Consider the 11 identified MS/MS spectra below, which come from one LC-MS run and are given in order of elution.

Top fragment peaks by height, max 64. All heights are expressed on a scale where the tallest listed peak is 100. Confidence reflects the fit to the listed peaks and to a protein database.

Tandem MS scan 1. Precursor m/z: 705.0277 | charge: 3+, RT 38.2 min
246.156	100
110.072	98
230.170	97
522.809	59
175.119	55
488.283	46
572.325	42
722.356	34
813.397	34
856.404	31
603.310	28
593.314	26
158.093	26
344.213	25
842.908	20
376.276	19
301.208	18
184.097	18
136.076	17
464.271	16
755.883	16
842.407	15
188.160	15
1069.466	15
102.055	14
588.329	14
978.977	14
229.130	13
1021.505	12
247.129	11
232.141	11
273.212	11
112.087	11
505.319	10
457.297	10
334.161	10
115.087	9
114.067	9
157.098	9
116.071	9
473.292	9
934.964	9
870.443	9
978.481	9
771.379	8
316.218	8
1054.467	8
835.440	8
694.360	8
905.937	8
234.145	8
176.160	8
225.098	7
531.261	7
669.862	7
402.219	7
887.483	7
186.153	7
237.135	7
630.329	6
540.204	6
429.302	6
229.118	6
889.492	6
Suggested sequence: (+229.16)-NLDK(+229.16)DMYGDDLEAR, probability 0.99
PTMs: a TMT 6/10/11-plex tag on the N-terminus and a TMT 6/10/11-plex tag on K4; Molecular formula: C84[13C]8H147N21[15N]2O31S
Marked peaks: {"y1": 175.119, "y2": 246.156, "y4": 488.283, "y5": 603.310, "y9": 1069.466, "y11²⁺": 771.379, "b1": 344.213, "b2": 457.297, "b3": 572.325, "b5²⁺": 522.809, "b6²⁺": 588.329, "b7²⁺": 669.862, "b9²⁺": 755.883, "b10²⁺": 813.397, "y1-NH3": 158.093, "y2-NH3": 229.130, "a1": 316.218, "a2": 429.302, "int(LD)": 229.118, "int(DK(+229.16))": 473.292, "Imm-E": 102.055, "Imm-R-NH3": 112.087, "Imm-Y": 136.076, "whole tag": 230.170}

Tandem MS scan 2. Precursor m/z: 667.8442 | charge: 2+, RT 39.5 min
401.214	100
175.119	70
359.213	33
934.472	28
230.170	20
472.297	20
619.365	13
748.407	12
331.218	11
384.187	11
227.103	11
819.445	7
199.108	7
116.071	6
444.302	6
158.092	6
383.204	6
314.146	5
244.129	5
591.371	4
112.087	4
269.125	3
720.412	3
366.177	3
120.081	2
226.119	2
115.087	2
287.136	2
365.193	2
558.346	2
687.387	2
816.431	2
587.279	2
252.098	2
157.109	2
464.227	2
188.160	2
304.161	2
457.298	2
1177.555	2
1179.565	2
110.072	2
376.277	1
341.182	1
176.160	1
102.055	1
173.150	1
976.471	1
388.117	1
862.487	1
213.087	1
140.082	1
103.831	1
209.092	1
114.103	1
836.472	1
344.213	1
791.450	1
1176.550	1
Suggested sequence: (+229.16)-ELFEADPER, probability 0.99
PTMs: a TMT 6/10/11-plex tag on the N-terminus; Molecular formula: C56[13C]4H92N13[15N]O20
Marked peaks: {"y1": 175.119, "y2": 304.161, "y3": 401.214, "y5": 587.279, "y8": 976.471, "b1": 359.213, "b2": 472.297, "b3": 619.365, "b4": 748.407, "b5": 819.445, "b6": 934.472, "y1-H2O": 157.109, "y1-NH3": 158.092, "y2-NH3": 287.136, "y3-H2O": 383.204, "y3-NH3": 384.187, "a1": 331.218, "a2": 444.302, "a3": 591.371, "a4": 720.412, "a5": 791.450, "int(PE-CO)": 199.108, "int(PE-H2O)": 209.092, "int(DP)": 213.087, "int(PE)": 227.103, "Imm-E": 102.055, "Imm-R-NH3": 112.087, "Imm-F": 120.081, "whole tag": 230.170}

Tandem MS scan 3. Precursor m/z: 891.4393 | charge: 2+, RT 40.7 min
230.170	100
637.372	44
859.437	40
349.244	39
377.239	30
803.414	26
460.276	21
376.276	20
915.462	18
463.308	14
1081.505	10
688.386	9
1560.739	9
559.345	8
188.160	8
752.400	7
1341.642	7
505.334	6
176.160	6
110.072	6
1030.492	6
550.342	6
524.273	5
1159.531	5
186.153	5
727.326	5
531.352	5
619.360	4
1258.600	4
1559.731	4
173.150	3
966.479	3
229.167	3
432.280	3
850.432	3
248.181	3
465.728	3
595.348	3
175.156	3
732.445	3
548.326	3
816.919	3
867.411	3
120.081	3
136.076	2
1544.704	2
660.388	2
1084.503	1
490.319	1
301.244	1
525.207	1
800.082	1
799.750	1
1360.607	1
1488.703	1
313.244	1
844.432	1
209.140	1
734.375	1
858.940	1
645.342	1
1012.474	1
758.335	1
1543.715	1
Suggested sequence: (+229.16)-FM(+15.99)VEDYDSSSK(+229.16), probability 0.99
PTMs: a TMT 6/10/11-plex tag on the N-terminus, oxidation on M2 and a TMT 6/10/11-plex tag on K11; Molecular formula: C72[13C]8H122N14[15N]2O27S
Marked peaks: {"y1": 376.276, "y2": 463.308, "y3": 550.342, "y4": 637.372, "y5": 752.400, "y6": 915.462, "y8": 1159.531, "y9": 1258.600, "b1": 377.239, "b2": 524.273, "b5": 867.411, "y4-H2O": 619.360, "y10-CH4SO": 1341.642, "b2-CH4SO": 460.276, "b3-CH4SO": 559.345, "b4-CH4SO": 688.386, "b4-H2O": 734.375, "b5-CH4SO": 803.414, "b6-CH4SO": 966.479, "b6-H2O": 1012.474, "b7-CH4SO": 1081.505, "a1": 349.244, "a3": 595.348, "precursor-CH4SO²⁺": 859.437, "Imm-F": 120.081, "Imm-Y": 136.076, "whole tag": 230.170}

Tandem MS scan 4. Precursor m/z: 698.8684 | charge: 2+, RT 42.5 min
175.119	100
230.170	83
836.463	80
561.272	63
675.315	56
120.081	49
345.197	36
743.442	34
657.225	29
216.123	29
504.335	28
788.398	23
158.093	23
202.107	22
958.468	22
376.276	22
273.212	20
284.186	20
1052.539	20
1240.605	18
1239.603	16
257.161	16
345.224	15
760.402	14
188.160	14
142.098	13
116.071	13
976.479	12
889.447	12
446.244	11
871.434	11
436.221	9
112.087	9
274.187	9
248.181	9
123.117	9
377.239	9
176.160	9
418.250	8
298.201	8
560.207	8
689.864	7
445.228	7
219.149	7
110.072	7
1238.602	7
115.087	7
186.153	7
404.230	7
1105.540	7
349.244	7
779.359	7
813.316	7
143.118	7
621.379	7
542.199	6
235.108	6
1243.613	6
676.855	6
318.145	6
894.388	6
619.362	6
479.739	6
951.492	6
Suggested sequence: (+229.16)-DTDGGITSFVR, probability 0.99
PTMs: a TMT 6/10/11-plex tag on the N-terminus; Molecular formula: C57[13C]4H98N15[15N]O21
Marked peaks: {"y1": 175.119, "y2": 274.187, "y8": 836.463, "y9": 951.492, "y10": 1052.539, "b1": 345.197, "b2": 446.244, "b3": 561.272, "b5": 675.315, "b6": 788.398, "b7": 889.447, "b8": 976.479, "y1-NH3": 158.093, "y2-NH3": 257.161, "y3-NH3": 404.230, "b7-H2O": 871.434, "b8-H2O": 958.468, "b9-H2O": 1105.540, "a2": 418.250, "a6": 760.402, "precursor-H2O²⁺": 689.864, "int(SF)": 235.108, "Imm-R-NH3": 112.087, "Imm-F": 120.081, "whole tag": 230.170}

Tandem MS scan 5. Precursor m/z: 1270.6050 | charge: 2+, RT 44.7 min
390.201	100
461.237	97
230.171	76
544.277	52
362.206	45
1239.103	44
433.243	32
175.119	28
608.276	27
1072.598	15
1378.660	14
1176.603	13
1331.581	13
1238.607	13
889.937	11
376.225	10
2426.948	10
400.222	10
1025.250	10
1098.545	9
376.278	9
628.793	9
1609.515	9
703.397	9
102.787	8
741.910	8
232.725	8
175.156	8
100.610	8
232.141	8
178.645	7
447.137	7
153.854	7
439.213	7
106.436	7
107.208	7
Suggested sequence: (+229.16)-C(+57.02)AM(+15.99)PQTLDSDEVSSAC(+57.02)IVVGR, probability 0.90
PTMs: a TMT 6/10/11-plex tag on the N-terminus, carbamidomethylation on C1, oxidation on M3 and carbamidomethylation on C16; Molecular formula: C100[13C]4H175N28[15N]O38S3
Marked peaks: {"y1": 175.119, "y2": 232.141, "y6": 703.397, "y11": 1176.603, "y13": 1378.660, "b1": 390.201, "b2": 461.237, "b3": 608.276, "b3-CH4SO": 544.277, "b8-CH4SO": 1098.545, "a1": 362.206, "a2": 433.243, "precursor-CH4SO²⁺": 1238.607, "int(DSDE)": 447.137, "whole tag": 230.171}

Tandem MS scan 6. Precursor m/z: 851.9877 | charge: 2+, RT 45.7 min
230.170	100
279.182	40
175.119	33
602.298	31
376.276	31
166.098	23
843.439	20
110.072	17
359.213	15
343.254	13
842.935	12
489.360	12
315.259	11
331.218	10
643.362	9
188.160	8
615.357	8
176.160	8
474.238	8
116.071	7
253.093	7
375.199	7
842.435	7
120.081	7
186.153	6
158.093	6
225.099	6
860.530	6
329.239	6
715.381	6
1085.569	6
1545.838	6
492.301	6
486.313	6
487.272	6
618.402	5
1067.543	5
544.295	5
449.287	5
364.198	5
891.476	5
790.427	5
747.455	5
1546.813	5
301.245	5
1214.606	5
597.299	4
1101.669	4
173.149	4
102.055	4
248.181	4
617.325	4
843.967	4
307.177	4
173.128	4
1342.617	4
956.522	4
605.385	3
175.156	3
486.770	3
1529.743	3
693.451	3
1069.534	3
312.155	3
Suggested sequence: (+229.16)-EQDLQLEELK(+229.16), probability 0.99
PTMs: a TMT 6/10/11-plex tag on the N-terminus and a TMT 6/10/11-plex tag on K10; Molecular formula: C69[13C]8H129N15[15N]2O25
Marked peaks: {"y1": 376.276, "y2": 489.360, "y3": 618.402, "y5": 860.530, "y7": 1101.669, "b1": 359.213, "b2": 487.272, "b3": 602.298, "b4": 715.381, "b5": 843.439, "b6": 956.522, "b7": 1085.569, "b8": 1214.606, "a1": 331.218, "Imm-E": 102.055, "whole tag": 230.170}

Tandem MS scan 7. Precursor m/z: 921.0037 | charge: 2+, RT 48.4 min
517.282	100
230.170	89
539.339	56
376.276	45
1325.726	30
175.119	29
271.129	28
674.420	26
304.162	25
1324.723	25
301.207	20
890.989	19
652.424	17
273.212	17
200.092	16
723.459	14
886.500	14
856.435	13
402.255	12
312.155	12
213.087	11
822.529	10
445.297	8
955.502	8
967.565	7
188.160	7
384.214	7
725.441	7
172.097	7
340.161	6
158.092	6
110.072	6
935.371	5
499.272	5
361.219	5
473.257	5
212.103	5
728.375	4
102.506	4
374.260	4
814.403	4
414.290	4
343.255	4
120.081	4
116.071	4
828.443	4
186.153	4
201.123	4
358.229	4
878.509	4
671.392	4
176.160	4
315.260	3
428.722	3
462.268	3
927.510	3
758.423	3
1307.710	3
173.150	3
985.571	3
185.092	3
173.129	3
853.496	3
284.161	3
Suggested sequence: (+229.16)-ATDPNQVPDVISSIR, probability 0.99
PTMs: a TMT 6/10/11-plex tag on the N-terminus; Molecular formula: C76[13C]4H134N21[15N]O27
Marked peaks: {"y1": 175.119, "y4": 462.268, "y6": 674.420, "y8": 886.500, "y9": 985.571, "y12": 1324.723, "b1": 301.207, "b2": 402.255, "b3": 517.282, "b5": 728.375, "b6": 856.435, "b7": 955.502, "y1-NH3": 158.092, "y9-H2O": 967.565, "b3-H2O": 499.272, "a1": 273.212, "a2": 374.260, "a6": 828.443, "a7": 927.510, "int(VPD)": 312.155, "int(PNQ)": 340.161, "whole tag": 230.170, "y12 isotope": 1325.726}

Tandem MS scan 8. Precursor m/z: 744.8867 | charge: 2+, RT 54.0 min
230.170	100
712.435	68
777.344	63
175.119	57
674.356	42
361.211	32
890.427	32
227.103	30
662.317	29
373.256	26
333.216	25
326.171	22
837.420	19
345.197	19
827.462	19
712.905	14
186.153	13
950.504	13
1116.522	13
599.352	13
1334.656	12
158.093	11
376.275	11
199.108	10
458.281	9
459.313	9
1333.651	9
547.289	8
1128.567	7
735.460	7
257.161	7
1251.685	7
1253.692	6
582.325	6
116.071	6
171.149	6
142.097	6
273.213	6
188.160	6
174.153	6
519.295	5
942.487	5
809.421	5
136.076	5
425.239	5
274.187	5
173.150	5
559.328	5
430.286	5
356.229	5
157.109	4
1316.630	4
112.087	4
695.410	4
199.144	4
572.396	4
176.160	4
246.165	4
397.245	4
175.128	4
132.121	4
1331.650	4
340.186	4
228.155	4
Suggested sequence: (+229.16)-MWDDLPEVVR, probability 0.99
PTMs: a TMT 6/10/11-plex tag on the N-terminus; Molecular formula: C64[13C]4H106N15[15N]O19S
Marked peaks: {"y1": 175.119, "y2": 274.187, "y3": 373.256, "y5": 599.352, "y6": 712.435, "y7": 827.462, "y8": 942.487, "y9": 1128.567, "b1": 361.211, "b2": 547.289, "b3": 662.317, "b4": 777.344, "b5": 890.427, "b7": 1116.522, "y1-H2O": 157.109, "y1-NH3": 158.093, "y2-NH3": 257.161, "y3-NH3": 356.229, "y5-NH3": 582.325, "y6-NH3": 695.410, "a1": 333.216, "a2": 519.295, "int(VV-CO)": 171.149, "int(PE-CO)": 199.108, "int(VV)": 199.144, "int(PE)": 227.103, "int(DLP)": 326.171, "int(LPE)": 340.186, "int(PEVV)": 425.239, "Imm-R-NH3": 112.087, "whole tag": 230.170}

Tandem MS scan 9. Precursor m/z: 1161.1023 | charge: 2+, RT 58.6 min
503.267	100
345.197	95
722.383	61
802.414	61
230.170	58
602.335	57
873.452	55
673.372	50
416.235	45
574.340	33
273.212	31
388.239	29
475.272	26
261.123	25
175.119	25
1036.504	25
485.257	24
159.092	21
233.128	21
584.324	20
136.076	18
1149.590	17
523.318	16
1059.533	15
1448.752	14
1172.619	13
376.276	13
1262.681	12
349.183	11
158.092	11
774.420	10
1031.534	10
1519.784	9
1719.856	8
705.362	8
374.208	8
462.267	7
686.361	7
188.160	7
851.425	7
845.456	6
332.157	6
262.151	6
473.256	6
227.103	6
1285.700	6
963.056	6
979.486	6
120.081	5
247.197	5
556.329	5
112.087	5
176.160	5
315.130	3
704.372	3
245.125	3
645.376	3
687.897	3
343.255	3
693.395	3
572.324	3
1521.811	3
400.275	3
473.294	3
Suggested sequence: (+229.16)-DASVAEAWLLGQEPYLSSR, probability 0.99
PTMs: a TMT 6/10/11-plex tag on the N-terminus; Molecular formula: C101[13C]4H162N25[15N]O33
Marked peaks: {"y1": 175.119, "y2": 262.151, "y3": 349.183, "y4": 462.267, "y6": 722.383, "y7": 851.425, "y8": 979.486, "y9": 1036.504, "y10": 1149.590, "y11": 1262.681, "y12": 1448.752, "y13": 1519.784, "y15": 1719.856, "b1": 345.197, "b2": 416.235, "b3": 503.267, "b4": 602.335, "b5": 673.372, "b6": 802.414, "b7": 873.452, "b8": 1059.533, "b9": 1172.619, "b10": 1285.700, "y1-NH3": 158.092, "y2-NH3": 245.125, "y3-NH3": 332.157, "y6-H2O": 704.372, "y6-NH3": 705.362, "b3-H2O": 485.257, "b4-H2O": 584.324, "a2": 388.239, "a3": 475.272, "a4": 574.340, "a5": 645.376, "a6": 774.420, "a7": 845.456, "a8": 1031.534, "int(EP)": 227.103, "int(PY-CO)": 233.128, "int(PY)": 261.123, "int(GQE)": 315.130, "int(PYL)": 374.208, "Imm-R-NH3": 112.087, "Imm-Y": 136.076, "Imm-W": 159.092, "whole tag": 230.170}

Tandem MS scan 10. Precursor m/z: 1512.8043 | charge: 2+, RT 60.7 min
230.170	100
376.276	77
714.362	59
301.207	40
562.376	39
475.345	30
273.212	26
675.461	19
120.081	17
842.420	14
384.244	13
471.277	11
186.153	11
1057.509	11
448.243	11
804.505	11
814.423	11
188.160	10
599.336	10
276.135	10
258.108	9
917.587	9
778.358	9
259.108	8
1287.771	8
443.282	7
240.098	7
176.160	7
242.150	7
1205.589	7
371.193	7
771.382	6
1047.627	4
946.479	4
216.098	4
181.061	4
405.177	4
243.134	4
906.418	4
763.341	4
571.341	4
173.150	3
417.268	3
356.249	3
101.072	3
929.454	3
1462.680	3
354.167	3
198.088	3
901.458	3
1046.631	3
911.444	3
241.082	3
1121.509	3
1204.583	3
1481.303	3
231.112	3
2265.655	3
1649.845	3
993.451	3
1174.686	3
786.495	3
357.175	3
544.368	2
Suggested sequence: (+229.16)-AM(+15.99)SQDGASQFQEVILQELELSVK(+229.16), probability 0.99
PTMs: a TMT 6/10/11-plex tag on the N-terminus, oxidation on M2 and a TMT 6/10/11-plex tag on K23; Molecular formula: C126[13C]8H220N30[15N]2O44S
Marked peaks: {"y1": 376.276, "y2": 475.345, "y3": 562.376, "y4": 675.461, "y5": 804.505, "y6": 917.587, "y7": 1046.631, "y8": 1174.686, "y9": 1287.771, "b1": 301.207, "b2": 448.243, "b5": 778.358, "b7": 906.418, "b8": 993.451, "b9": 1121.509, "y3-H2O": 544.368, "y5-H2O": 786.495, "b2-CH4SO": 384.244, "b3-CH4SO": 471.277, "b4-CH4SO": 599.336, "b5-CH4SO": 714.362, "b6-CH4SO": 771.382, "b7-CH4SO": 842.420, "b8-CH4SO": 929.454, "b9-CH4SO": 1057.509, "b10-CH4SO": 1204.583, "a1": 273.212, "int(SQ-H2O)": 198.088, "int(SQ)": 216.098, "int(QE-H2O)": 240.098, "int(LQ)": 242.150, "int(EL)": 243.134, "int(QE)": 258.108, "int(QF)": 276.135, "int(QEV)": 357.175, "int(LQE)": 371.193, "int(FQE)": 405.177, "Imm-Q": 101.072, "Imm-F": 120.081, "whole tag": 230.170}

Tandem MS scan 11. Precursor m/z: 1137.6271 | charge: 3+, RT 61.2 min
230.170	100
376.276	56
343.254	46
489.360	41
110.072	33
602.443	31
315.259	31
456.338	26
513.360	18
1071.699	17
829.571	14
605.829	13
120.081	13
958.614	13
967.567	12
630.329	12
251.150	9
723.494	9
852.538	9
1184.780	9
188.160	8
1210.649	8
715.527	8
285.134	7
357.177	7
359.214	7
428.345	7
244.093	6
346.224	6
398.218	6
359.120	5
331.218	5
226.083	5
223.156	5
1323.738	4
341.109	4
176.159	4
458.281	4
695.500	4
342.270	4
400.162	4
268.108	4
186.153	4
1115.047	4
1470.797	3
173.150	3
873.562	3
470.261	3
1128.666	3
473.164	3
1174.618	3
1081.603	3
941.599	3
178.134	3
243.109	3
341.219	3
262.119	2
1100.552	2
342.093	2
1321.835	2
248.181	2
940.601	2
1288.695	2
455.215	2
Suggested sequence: (+229.16)-IIGPLEDNELFNQDDFHLLENIILK(+229.16), probability 0.99
PTMs: a TMT 6/10/11-plex tag on the N-terminus and a TMT 6/10/11-plex tag on K25; Molecular formula: C151[13C]8H250N34[15N]2O46
Marked peaks: {"y1": 376.276, "y2": 489.360, "y3": 602.443, "y4": 715.527, "y5": 829.571, "y6": 958.614, "y7": 1071.699, "y8": 1184.780, "y9": 1321.835, "b1": 343.254, "b2": 456.338, "b3": 513.360, "b5": 723.494, "b6": 852.538, "b7": 967.567, "b8": 1081.603, "b9": 1210.649, "b10": 1323.738, "b11": 1470.797, "y6-H2O": 940.601, "a1": 315.259, "a2": 428.345, "a5": 695.500, "int(HL-CO)": 223.156, "int(NE-H2O)": 226.083, "int(NQ)": 243.109, "int(NE)": 244.093, "int(HL)": 251.150, "int(FN)": 262.119, "int(FH)": 285.134, "int(EDN-H2O)": 341.109, "int(NII)": 341.219, "int(NEL)": 357.177, "int(EDN)": 359.120, "int(FHL)": 398.218, "int(DFH)": 400.162, "int(PLED)": 455.215, "int(LLEN)": 470.261, "int(NQDD)": 473.164, "Imm-H": 110.072, "Imm-F": 120.081, "whole tag": 230.170, "y6-H2O isotope": 941.599}

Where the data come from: The sample analysed here came from Mus musculus. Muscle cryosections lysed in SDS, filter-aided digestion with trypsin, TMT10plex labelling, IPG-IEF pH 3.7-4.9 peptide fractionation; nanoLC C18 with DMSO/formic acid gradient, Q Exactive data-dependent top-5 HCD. Experimental condition: strain: C57BL/6 background; material: tibialis anterior muscle; health: mixed: healthy and Duchenne muscular dystrophy models; time: 80 weeks of age; multiplexed genotypes: wild type, mdx, mdx52 (3 mice each); fraction: IEF fraction 19. Peptides were produced with trypsin as the protease. The peptide ions were fragmented by HCD; the mass spectrometer was Q Exactive.